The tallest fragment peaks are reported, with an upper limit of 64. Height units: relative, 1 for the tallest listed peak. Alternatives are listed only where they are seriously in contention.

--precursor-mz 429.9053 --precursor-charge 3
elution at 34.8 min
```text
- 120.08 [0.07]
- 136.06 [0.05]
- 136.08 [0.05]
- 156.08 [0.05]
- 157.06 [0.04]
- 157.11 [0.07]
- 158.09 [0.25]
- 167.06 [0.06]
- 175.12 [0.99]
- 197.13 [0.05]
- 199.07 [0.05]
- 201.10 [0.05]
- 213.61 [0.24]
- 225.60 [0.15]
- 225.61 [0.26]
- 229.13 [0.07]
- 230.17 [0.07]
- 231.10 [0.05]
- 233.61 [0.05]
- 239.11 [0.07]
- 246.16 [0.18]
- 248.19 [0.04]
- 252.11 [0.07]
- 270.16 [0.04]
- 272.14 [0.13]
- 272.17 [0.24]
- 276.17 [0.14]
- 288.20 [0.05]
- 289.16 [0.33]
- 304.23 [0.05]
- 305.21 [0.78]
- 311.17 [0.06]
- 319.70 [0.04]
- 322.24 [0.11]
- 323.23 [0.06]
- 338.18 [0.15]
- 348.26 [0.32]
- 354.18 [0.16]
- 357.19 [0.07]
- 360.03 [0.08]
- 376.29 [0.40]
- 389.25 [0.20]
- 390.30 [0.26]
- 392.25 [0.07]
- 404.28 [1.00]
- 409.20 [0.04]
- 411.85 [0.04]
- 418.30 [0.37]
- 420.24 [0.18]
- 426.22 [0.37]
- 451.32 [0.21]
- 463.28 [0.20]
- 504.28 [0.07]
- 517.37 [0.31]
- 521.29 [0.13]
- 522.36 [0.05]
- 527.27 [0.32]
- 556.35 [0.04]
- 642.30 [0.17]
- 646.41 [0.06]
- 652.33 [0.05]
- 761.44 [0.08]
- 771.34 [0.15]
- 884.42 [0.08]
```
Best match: [TMTpro]-VLEDTHNR (99%)
Modifications: a TMTpro tag on the N-terminus; Calculated monoisotopic mass: 1286.6904 Da; Backbone bonds with an ion: 7 of 7; Protein match: Myosin Vb (Myo5b, A0ABK0L669); Organism: Rattus norvegicus; Order not shown by the fragments: none
Ion assignments:
ion	m/z
y(1)-H2O	157.11
y(1)-NH3	158.09
y(1)	175.12
y(3) 2+	213.61
internal-TH	239.11
internal-HN	252.11
y(2)-NH3	272.14
y(2)	289.16
whole tag	305.21
a(1)	376.29
b(1)	404.28
y(3)-NH3	409.20
y(3)	426.22
b(2)	517.37
y(4)	527.27
y(5)	642.30
b(3)	646.41
b(4)	761.44
y(6)	771.34
y(7)	884.42

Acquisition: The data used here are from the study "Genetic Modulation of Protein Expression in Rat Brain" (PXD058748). Derived from Rattus norvegicus. Sample conditions: material: whole brain. The proteins were cleaved with trypsin. Acquisition: HCD on Orbitrap Fusion.